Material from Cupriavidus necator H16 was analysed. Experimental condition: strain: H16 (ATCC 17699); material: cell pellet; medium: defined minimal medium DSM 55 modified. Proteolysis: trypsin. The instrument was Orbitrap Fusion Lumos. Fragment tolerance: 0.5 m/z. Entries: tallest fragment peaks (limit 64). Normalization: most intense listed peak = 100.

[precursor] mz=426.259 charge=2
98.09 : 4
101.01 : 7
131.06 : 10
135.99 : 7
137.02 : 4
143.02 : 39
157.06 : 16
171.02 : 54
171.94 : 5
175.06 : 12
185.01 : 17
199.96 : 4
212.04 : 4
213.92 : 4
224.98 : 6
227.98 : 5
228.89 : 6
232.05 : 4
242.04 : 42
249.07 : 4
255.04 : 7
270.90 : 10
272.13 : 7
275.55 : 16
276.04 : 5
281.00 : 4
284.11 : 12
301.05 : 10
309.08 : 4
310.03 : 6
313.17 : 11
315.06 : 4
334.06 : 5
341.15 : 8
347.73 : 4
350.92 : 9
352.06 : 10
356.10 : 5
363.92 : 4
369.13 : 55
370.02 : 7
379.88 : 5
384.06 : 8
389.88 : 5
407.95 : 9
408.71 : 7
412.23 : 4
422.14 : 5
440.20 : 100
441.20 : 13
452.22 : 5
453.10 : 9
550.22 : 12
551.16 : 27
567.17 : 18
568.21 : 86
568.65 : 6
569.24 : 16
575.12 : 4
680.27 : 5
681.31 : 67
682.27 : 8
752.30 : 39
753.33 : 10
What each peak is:
mz,ion
440.20,y4
568.21,y5
681.31,y6
369.13,y3
171.02,b2
143.02,a2
752.30,y7
551.16,y5-NH3
157.06,y1-H2O
441.20,y4+i
550.22,y5-H2O
284.11,b3
175.06,y1
352.06,y3-NH3
753.33,y7+i
682.27,y6+i
341.15,y6^2
370.02,y3+i
272.13,y2
255.04,y2-NH3
422.14,y4-H2O
412.23,b4
Rank 1: VALQAPPR
Reliability: near certain
Lower-ranked matches: none in contention
Modified residues: none
Molecular formula: C38H66N12O10
Theoretical neutral mass: 850.5025 Da
Explained intensity: 65%
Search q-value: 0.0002
Protein's organism: Cupriavidus necator
Observed mass: 850.503 Da
Order not fixed by the main ion series: none